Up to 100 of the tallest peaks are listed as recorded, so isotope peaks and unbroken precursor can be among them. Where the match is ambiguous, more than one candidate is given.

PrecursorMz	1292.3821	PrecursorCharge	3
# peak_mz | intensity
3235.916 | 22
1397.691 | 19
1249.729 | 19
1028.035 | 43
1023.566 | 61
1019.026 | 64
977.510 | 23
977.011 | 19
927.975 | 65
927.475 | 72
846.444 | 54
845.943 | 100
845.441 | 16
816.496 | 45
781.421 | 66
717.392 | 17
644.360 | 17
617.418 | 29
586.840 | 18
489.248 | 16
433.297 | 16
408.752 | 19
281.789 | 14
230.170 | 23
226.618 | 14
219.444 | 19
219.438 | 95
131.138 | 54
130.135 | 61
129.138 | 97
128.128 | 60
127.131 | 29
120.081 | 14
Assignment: (+229.16)-NK(+229.16)DQEVNFQEYVTFLGALALIYNEALK(+229.16)G (strong, 90%)
Modified residues: a TMT 6/10/11-plex tag on the N-terminus, a TMT 6/10/11-plex tag on K2 and a TMT 6/10/11-plex tag on K27
Chemical formula: C170[13C]12H283N38[15N]3O51
Theoretical neutral mass: 3874.1125 Da
Error: +3.1 ppm
Bond coverage: 11 of 27
Source protein: Protein S100-A6 (S100A6, P06703)
Position in protein: 63-90
Taxon: Homo sapiens
Observed mass: 3874.124 Da
Fragment ions:
845.94  b10^2+
129.14  tag reporter
927.48  b11^2+
781.42  b9^2+
927.98  b11^2+ iso1
1019.03  b13-17^2+
130.14  tag reporter
1023.57  y7
128.13  tag reporter
131.14  tag reporter
846.44  b10^2+ iso1
816.50  b3
617.42  y4
127.13  tag reporter
230.17  intact tag
977.51  b12^2+ iso1
977.01  b12^2+
1249.73  y9
408.75  b3^2+
586.84  b6^2+
717.39  b8^2+
433.30  y2
489.25  int(VNFQ)
120.08  F immonium

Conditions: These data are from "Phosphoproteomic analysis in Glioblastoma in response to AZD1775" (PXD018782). The sample comes from Homo sapiens. The proteins underwent trypsin digestion. Method used for fragmentation: HCD.